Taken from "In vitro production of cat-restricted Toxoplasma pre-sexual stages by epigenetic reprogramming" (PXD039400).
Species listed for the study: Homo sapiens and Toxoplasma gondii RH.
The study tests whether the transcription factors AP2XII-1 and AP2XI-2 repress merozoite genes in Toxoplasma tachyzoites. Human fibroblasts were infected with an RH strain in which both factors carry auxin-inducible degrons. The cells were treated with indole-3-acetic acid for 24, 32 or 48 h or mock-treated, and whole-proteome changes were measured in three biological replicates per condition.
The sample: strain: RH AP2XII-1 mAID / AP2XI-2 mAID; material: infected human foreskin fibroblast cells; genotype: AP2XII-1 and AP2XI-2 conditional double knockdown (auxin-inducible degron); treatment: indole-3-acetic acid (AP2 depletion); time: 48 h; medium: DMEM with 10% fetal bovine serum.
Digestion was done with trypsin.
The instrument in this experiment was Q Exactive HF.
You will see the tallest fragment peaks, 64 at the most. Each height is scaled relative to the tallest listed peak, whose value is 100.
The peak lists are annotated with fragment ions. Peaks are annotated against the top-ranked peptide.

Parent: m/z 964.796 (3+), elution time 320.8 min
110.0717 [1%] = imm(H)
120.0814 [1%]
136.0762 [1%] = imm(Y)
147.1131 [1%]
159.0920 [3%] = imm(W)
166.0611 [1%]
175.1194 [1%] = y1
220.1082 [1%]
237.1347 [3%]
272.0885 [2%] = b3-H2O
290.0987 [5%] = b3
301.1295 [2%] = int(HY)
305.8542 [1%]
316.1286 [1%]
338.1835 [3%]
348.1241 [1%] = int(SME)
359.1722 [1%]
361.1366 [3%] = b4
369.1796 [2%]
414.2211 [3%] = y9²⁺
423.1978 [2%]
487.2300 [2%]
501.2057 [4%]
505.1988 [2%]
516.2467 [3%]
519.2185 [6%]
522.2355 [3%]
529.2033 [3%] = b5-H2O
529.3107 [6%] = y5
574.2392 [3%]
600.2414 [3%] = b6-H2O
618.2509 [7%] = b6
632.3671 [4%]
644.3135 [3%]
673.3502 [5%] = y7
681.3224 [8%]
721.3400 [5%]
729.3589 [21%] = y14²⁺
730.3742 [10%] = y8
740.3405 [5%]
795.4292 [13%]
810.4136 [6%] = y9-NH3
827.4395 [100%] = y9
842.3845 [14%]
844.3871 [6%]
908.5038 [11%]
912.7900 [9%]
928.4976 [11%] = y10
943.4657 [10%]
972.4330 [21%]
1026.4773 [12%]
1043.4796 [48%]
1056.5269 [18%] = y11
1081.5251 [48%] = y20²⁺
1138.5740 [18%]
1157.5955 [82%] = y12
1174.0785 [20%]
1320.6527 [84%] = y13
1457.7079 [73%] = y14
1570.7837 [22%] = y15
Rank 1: SSDAWALSMEMLLHYTQTPGGSPASVR (prob. 99%)
Modified residues: none | Elemental formula: C125H194N34O41S2 | Theoretical neutral mass: 2891.3582 Da | Explained intensity: 68% | Bond coverage: 15 of 26 | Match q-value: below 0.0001 | Source protein: Transportin-3 (TGRH88_012620, A0A7J6KBI2) | Neutral mass: 2891.366 Da | Order not shown by the fragments: S1-D3, W5-A6, S8-L12, G21-S22, P23-V26
Looks chimeric with: VHTVEDYQAIVDAEWNILYDKLEK, 3+, precursor 964.49. Ions: y1 147.11, b2 237.13, b3 338.18, b6 681.32, y6 795.43, b7 844.39, y7 908.50, b9 1043.48